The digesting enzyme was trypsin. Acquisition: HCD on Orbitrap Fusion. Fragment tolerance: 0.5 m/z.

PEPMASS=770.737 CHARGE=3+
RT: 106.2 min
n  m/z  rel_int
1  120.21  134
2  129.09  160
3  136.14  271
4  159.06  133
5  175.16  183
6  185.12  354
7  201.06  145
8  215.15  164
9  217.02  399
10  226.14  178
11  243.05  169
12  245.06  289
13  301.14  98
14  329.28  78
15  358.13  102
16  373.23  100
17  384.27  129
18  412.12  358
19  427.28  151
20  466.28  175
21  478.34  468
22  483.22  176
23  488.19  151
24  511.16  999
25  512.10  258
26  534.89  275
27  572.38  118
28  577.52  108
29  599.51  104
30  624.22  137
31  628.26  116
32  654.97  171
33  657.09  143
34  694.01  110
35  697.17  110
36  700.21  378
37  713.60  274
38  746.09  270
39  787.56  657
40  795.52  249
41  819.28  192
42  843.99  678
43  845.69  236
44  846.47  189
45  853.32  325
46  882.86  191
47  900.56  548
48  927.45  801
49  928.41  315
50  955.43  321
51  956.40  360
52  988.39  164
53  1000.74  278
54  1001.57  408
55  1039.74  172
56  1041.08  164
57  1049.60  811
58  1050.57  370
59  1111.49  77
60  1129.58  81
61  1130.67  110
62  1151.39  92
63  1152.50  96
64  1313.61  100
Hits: none found
Measured neutral mass: 2309.189 Da